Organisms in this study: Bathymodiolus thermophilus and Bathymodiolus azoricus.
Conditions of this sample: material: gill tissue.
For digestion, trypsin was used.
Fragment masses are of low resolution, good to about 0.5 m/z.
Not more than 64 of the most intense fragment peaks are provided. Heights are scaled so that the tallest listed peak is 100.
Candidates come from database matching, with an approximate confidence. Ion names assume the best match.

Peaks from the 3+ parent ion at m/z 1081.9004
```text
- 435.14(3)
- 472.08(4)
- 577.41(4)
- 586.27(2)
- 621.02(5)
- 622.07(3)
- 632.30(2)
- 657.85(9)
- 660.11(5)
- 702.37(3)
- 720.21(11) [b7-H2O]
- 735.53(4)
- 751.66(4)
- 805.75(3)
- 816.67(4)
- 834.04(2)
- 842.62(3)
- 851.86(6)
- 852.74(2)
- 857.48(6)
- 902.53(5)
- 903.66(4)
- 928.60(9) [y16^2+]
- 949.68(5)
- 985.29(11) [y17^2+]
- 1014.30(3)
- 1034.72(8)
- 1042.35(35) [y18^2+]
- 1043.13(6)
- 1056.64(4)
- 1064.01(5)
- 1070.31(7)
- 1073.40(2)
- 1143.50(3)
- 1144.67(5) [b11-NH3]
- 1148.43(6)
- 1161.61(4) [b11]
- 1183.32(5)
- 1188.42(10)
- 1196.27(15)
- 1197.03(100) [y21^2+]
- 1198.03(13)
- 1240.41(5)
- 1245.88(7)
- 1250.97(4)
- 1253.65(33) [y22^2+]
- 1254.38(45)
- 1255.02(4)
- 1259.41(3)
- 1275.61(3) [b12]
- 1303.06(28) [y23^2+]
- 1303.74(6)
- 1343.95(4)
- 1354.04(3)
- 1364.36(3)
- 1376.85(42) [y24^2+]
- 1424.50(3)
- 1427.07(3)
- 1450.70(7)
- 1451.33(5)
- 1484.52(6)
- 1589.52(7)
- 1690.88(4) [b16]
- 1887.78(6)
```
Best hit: VSSAFFVNPLVNLSQSEAIYQAFIEKGER
Probability: 0.90
Other possibilities: none in contention
Modifications: none
Elemental formula: C148H227N37O45
Monoisotopic mass: 3242.6612 Da
Bond coverage: 8 of 28
Precursor neutral mass: 3242.679 Da
Order not fixed by the main ion series: V1-F5, P9-V11, S14-S16, E17-R29